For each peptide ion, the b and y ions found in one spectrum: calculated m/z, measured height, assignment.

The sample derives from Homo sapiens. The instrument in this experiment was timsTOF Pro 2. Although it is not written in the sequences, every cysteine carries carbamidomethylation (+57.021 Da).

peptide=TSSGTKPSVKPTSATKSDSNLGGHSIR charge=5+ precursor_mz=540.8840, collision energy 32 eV
370.214|149 [y7++]
569.315|358 [y5]
626.337|716 [y6]
739.421|775 [y7]
864.437|999 [y17++]
924.471|626 [b19++]
940.496|432 [y9]
1142.555|179 [y11]
1371.698|149 [y13]

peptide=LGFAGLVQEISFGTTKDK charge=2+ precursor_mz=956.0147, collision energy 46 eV
389.218|527 [b4]
446.240|749 [b5]
559.324|139 [b6]
649.352|139 [y6]
883.452|139 [y8]
915.493|999 [b9]
996.536|139 [y9]
1253.637|166 [y11]

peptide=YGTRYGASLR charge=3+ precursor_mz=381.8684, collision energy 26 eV
288.203|401 [y2]
375.235|333 [y3]
411.733|401 [y7++]
462.257|333 [y8++]
478.241|290 [b4]
490.767|999 [y9++]
503.294|632 [y5]
666.357|973 [y6]
698.326|222 [b6]
822.458|410 [y7]

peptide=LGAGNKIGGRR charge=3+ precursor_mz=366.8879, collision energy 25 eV
343.725|692 [y6++]
400.746|574 [y7++]
429.257|524 [y8++]
445.263|633 [y4]
464.775|109 [y9++]
493.286|999 [y10++]
541.309|406 [b6]
558.347|396 [y5]
654.393|99 [b7]
686.442|218 [y6]

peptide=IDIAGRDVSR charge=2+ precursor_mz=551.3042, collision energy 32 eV
229.118|999 [b2]
342.202|323 [b3]
361.219|808 [y3]
413.239|323 [b4]
470.261|646 [b5]
476.246|602 [y4]
626.362|793 [b6]
689.369|779 [y6]
741.389|206 [b7]
760.406|147 [y7]
927.489|353 [b9]

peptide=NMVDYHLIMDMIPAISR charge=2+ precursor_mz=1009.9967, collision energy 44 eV
460.186|982 [b4]
543.325|868 [y5]
623.249|884 [b5]
760.308|999 [b6]
787.449|377 [y7]
873.392|164 [b7]
1033.517|180 [y9]
1146.601|164 [y10]
1396.744|164 [y12]
1476.668|164 [b12]

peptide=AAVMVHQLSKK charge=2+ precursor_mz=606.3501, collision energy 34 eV
362.240|180 [y3]
373.190|527 [b4]
475.324|652 [y4]
603.382|361 [y5]
609.318|139 [b6]
737.376|375 [b7]
740.441|999 [y6]
839.510|305 [y7]
850.460|333 [b8]
970.550|153 [y8]
1069.619|375 [y9]

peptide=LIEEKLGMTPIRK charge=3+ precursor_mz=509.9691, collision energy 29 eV
485.261|130 [b4]
513.351|856 [y4]
522.323|999 [y9++]
586.845|298 [y10++]
613.347|143 [b11++]
613.356|208 [b5]
614.398|597 [y5]
651.366|350 [y11++]
707.908|376 [y12++]
802.460|324 [y7]
915.544|480 [y8]
1043.639|311 [y9]

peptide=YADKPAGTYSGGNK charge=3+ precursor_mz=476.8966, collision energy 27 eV
476.230|285 [y10++]
540.278|999 [y11++]
584.767|549 [b12++]
597.791|966 [y12++]
951.453|285 [y10]